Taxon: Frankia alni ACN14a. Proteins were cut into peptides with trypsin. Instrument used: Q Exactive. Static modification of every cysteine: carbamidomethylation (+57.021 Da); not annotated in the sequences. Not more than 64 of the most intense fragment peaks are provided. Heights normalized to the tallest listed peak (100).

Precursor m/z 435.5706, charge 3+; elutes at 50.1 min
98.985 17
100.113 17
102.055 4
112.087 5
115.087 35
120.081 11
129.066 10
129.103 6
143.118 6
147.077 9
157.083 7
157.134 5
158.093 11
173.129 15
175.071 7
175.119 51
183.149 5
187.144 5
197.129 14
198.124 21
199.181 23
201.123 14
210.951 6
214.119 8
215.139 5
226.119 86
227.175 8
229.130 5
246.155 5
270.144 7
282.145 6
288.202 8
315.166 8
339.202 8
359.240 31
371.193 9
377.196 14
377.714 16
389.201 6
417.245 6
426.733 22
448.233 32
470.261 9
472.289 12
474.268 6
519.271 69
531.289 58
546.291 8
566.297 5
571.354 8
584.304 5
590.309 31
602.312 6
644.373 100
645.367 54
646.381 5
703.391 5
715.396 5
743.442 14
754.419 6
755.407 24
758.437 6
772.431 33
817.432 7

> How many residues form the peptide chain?
13 residues.

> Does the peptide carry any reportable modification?
No, none to report.

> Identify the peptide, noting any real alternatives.
SSITVNLAAAMAR
Certainty: very strong

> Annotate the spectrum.
175.119 = y1, 246.155 = y2, 377.196 = y3, 448.233 = y4, 519.271 = y5, 590.309 = y6, 703.391 = y7, 817.432 = y8, 175.071 = b2, 389.201 = b4, 602.312 = b6, 715.396 = b7, 158.093 = y1-17, 229.130 = y2-17, 270.144 = b3-18, 371.193 = b4-18, 470.261 = b5-18, 584.304 = b6-18, 147.077 = a2, 214.119 = internal AAA, 315.166 = internal TVN, 112.087 = imm R-17

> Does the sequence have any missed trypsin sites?
No missed sites.

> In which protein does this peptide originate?
Iron-sulfur cluster carrier protein (FRAAL6085, Q0RCW5), residues 130 to 142.